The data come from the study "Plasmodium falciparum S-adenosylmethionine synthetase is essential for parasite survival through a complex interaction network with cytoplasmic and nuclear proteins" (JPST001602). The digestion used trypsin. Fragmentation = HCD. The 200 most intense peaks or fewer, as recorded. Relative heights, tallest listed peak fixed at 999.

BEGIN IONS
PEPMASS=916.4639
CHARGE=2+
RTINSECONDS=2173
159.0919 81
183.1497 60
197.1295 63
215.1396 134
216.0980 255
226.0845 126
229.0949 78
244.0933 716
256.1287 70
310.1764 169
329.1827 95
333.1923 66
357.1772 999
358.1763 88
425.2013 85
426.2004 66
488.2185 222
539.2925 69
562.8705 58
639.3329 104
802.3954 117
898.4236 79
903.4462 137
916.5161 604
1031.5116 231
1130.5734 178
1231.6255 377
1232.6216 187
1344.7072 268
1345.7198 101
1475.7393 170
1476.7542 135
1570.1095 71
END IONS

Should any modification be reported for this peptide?
No modifications to list.

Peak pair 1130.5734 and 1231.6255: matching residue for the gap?
The separation is 101.0521, consistent with threonine (T) at residue mass 101.0477.

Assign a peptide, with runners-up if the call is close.
NELMITVQTYTLDYK, probability 99%

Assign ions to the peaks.
310.1764 = y2 | 425.2013 = y3 | 639.3329 = y5 | 802.3954 = y6 | 903.4462 = y7 | 1031.5116 = y8 | 1130.5734 = y9 | 1231.6255 = y10 | 1344.7072 = y11 | 1475.7393 = y12 | 244.0933 = b2 | 357.1772 = b3 | 488.2185 = b4 | 226.0845 = b2-H2O | 216.0980 = a2 | 329.1827 = a3 | 197.1295 = internal IT-H2O | 215.1396 = internal IT | 1232.6216 = y10 iso1 | 1345.7198 = y11 iso1 | 1476.7542 = y12 iso1

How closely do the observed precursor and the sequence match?
The expected m/z is 916.4610, making the error +3.2 ppm.

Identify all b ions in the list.
b2, b3 and b4.

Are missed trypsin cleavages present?
It has none.

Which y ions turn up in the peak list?
y2, y3, y5, y6, y7, y8, y9, y10, y11 and y12.